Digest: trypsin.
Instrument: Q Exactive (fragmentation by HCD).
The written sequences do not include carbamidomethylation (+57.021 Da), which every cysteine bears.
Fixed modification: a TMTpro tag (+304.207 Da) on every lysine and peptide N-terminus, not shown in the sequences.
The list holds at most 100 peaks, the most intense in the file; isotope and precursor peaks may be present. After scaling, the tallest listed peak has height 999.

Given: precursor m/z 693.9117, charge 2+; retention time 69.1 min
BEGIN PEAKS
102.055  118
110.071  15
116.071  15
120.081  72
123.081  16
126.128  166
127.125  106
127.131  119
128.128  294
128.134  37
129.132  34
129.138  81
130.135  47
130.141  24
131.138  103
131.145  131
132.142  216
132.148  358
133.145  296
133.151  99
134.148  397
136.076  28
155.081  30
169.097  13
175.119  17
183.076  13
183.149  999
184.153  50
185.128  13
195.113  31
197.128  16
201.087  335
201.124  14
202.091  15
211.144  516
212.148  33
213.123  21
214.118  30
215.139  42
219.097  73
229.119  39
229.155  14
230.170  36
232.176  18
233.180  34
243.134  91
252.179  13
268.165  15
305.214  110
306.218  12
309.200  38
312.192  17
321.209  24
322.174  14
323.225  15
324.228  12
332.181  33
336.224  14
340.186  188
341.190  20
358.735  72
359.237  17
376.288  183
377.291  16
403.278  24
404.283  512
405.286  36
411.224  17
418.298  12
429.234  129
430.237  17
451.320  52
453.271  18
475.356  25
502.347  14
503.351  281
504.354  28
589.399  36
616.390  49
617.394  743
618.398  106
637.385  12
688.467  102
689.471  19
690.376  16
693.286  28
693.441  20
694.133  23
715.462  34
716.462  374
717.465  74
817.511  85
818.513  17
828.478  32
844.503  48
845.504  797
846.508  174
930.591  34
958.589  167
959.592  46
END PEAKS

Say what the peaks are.
102.06: imm. E | 126.13: reporter ion | 127.13: reporter ion | 127.13: reporter ion | 128.13: reporter ion | 128.13: reporter ion | 129.13: reporter ion | 129.14: reporter ion | 130.14: reporter ion | 130.14: reporter ion | 131.14: reporter ion | 131.15: reporter ion | 132.14: reporter ion | 132.15: reporter ion | 133.15: reporter ion | 133.15: reporter ion | 134.15: reporter ion | 183.15: internal LP-28 | 184.15: internal LP-28+i | 201.09: y2-18 | 201.12: internal VE-28 | 202.09: y2-18+i | 211.14: internal LP | 212.15: internal LP+i | 214.12: internal VN | 215.14: internal EL-28 | 219.10: y2 | 229.12: internal VE | 243.13: internal EL | 305.21: tag ion | 306.22: tag ion+i | 322.17: internal ELP-18 | 324.23: internal LPI | 332.18: y3 | 340.19: internal ELP | 341.19: internal ELP+i | 376.29: a1 | 377.29: a1+i | 404.28: b1 | 405.29: b1+i | 411.22: y4-18 | 429.23: y4 | 430.24: y4+i | 453.27: internal ELPI | 475.36: a2 | 503.35: b2 | 504.35: b2+i | 589.40: a3 | 617.39: b3 | 618.40: b3+i | 688.47: a4 | 689.47: a4+i | 716.46: b4 | 717.47: b4+i | 817.51: a5 | 818.51: a5+i | 828.48: b5-17 | 845.50: b5 | 846.51: b5+i | 930.59: a6 | 958.59: b6 | 959.59: b6+i

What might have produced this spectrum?
VVNVELPIEA [confident]

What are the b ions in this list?
b1, b2, b3, b4, b5 and b6.